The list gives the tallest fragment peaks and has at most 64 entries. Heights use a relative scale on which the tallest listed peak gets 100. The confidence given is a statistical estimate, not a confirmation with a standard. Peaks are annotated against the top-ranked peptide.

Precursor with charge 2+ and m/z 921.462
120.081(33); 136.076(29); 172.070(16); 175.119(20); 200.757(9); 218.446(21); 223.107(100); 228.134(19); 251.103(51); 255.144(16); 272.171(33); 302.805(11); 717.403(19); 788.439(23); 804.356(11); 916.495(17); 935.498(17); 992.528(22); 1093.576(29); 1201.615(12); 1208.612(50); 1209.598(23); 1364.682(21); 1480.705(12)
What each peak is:
175.12	y1 +R
272.17	y2 +P
717.40	y6
788.44	y7 +A
992.53	y9 +GF
1093.58	y10 +T
1208.61	y11 +D
1364.68	y13 +GV
251.10	b2 +SY
255.14	y2-NH3
223.11	a2
172.07	NG internal
228.13	IN internal
120.08	imm(F)
136.08	imm(Y)
First choice: SYINGVDTGFAGFLQPR, high, 99%
PTMs: none; Monoisotopic mass: 1840.9108 Da; Matched intensity: 78%; Measured neutral mass: 1840.909 Da; Residues whose order the peaks leave open: S1-Y2, I3-N4, G5-V6, G9-F10, G12-Q15

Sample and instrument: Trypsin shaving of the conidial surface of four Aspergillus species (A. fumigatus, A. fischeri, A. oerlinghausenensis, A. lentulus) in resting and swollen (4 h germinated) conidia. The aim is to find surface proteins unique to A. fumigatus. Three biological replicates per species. The sample: material: conidial surface peptides (trypsin shaving); medium: potato dextrose agar. The proteins had been digested by trypsin. Tandem mass spectra were obtained on Q Exactive HF.